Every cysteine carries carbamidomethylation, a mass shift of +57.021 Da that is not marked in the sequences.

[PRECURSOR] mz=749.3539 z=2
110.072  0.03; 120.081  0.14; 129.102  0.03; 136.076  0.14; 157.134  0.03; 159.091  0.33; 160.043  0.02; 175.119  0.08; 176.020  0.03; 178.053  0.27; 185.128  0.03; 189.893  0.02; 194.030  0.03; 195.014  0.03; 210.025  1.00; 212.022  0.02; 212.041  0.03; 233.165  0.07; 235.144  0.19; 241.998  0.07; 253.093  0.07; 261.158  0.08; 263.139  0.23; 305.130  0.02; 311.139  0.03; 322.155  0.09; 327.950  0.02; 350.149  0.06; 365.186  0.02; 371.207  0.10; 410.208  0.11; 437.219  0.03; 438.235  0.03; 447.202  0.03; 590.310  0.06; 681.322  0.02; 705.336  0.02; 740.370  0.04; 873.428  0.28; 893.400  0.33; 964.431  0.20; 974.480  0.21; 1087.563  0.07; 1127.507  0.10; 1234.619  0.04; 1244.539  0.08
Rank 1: AIWYAPDQDYGAK - secure, 99%
Formula: C70H96N16O21; Calculated monoisotopic mass: 1496.6936 Da; Precursor mass error: -0.2 ppm; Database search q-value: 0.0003; Source protein: Lipid A biosynthesis acyltransferase (lpxL, Q9HYZ8); Location: 195-207; Taxon: Pseudomonas aeruginosa; Residues whose order the peaks leave open: A1-I2, P6-D7, Q8-D9, Y10-K13
Fragment assignments:
  438.235 y4
  681.322 y6
  893.400 y8
  447.202 y8^2
  964.431 y9
  1127.507 y10
  185.128 b2
  371.207 b3
  129.102 y1-H2O
  157.134 a2
  136.076 imm. Y
  159.091 imm. W
Looks chimeric with: VYFITPADGATVDK (2+), giving b2 263.139, b3 410.208, y6 590.310, y7 705.336, y9 873.428, y10 974.480, y11 1087.563

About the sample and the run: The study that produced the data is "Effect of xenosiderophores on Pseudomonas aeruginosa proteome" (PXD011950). The sample was prepared from Pseudomonas aeruginosa PAO1. Recorded for this sample: strain: PAO1; material: cell lysate; medium: iron-starvation medium. The protease used was trypsin. Mass spectrometer used: Q Exactive.